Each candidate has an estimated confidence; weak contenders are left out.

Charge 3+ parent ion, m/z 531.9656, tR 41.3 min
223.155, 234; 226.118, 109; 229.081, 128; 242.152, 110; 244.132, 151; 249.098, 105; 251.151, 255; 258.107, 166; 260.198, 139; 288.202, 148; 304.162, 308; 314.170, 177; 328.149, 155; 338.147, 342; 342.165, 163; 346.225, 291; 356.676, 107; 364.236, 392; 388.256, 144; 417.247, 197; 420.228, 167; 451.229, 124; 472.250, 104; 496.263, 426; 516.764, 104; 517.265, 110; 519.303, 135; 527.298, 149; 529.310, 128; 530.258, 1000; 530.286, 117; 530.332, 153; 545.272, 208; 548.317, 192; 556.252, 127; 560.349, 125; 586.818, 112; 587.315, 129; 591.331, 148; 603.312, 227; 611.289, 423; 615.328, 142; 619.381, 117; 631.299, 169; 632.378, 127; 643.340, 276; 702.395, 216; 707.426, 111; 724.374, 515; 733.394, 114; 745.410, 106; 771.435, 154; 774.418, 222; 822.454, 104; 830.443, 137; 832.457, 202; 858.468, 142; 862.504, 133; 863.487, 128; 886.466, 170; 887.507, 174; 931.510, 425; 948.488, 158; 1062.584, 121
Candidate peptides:
- HIIPVFDKLPEER as its M+1 isotope (confidence 0.90)
Molecular formula: C74H117N19O20 | Measured neutral mass: 1592.875 Da (M+1 peak) | Order not fixed by the main ion series: H1-I2, P4-V5, P10-E11, E12-R13
Fragment ions:
- 223.155: a2+
- 251.151: b2+
- 304.162: y2+
- 346.225: b3-H2O+
- 364.236: b3+
- 517.265: y8++
- 530.258: y4+
- 560.349: b5+
- 615.328: y10++
- 643.340: y5+
- 707.426: b6+
- 771.435: y6+
- 822.454: b7+
- 886.466: y7+

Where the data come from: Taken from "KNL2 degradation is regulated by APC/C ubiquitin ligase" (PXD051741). Derived from Arabidopsis thaliana. Recorded for this sample: extract: IgG bead affinity purification, in-gel tryptic digest. The digesting enzyme was trypsin. MS instrument: maXis.